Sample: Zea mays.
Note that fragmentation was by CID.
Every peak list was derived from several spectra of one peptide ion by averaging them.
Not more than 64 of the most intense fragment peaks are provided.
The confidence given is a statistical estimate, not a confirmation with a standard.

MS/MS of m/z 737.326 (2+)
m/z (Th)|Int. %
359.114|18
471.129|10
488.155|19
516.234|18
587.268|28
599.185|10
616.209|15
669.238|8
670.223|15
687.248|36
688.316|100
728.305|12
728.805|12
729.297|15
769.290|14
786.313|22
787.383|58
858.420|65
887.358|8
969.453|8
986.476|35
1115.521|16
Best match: DNEEQAVTADEPR
Probability correct: 0.99
Molecular formula: C58H92N18O27
Theoretical neutral mass: 1472.6379 Da
Fragment annotation: [(359.114, "b3"), (471.129, "b4-NH3"), (488.155, "b4"), (516.234, "y4"), (587.268, "y5"), (599.185, "b5-NH3"), (616.209, "b5"), (669.238, "b6-H2O"), (670.223, "b6-NH3"), (687.248, "b6"), (688.316, "y6"), (728.305, "p-H2O++"), (728.805, "p-NH3++"), (729.297, "p-NH3++ iso1"), (769.290, "b7-NH3"), (786.313, "b7"), (787.383, "y7"), (858.420, "y8"), (887.358, "b8"), (969.453, "y9-NH3"), (986.476, "y9"), (1115.521, "y10")]